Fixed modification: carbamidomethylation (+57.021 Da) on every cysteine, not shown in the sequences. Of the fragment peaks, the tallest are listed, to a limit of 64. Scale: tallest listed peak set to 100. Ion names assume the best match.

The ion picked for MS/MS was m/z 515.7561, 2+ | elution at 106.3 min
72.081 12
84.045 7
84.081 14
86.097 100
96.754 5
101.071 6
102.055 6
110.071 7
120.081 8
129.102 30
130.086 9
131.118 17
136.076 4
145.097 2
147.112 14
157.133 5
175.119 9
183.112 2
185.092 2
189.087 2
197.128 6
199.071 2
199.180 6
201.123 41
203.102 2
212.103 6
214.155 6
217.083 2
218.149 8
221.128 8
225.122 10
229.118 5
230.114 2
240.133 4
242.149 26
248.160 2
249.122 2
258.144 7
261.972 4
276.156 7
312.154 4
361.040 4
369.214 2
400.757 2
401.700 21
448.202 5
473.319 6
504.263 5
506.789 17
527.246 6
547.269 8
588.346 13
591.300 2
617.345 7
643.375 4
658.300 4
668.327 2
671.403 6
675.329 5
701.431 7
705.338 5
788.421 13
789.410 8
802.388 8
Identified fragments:
* 147.11 = y(1)+ +K
* 276.16 = y(2)+ +E
* 504.26 = y(4)+ +LD
* 591.30 = y(5)+ +S
* 705.34 = y(6)+ +N
* 802.39 = y(7)+ +P
* 401.70 = y(7)++
* 229.12 = b(2)+ +DL
* 527.25 = b(5)+ +PNS
* 129.10 = y(1)-H2O+
* 130.09 = y(1)-NH3+
* 258.14 = y(2)-H2O+
* 201.12 = a(2)+
* 84.05 = Imm-E-H2O
* 84.08 = Imm-K-NH3
* 86.10 = Imm-L/I
* 102.06 = Imm-E
Assignment: DLPNSLDEK - 0.99
Modifications: none
Elemental formula: C43H71N11O18
Theoretical neutral mass: 1029.4979 Da
Mass error: -0.2 ppm
Share of listed intensity explained: 50%
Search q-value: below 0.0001
Measured neutral mass: 1029.498 Da
Residues whose order the peaks leave open: D1-L2, L6-D7

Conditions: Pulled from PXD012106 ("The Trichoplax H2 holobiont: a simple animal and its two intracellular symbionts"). The material is from Trichoplax sp. H2. enzyme=trypsin. Data were collected with HCD fragmentation on Q Exactive.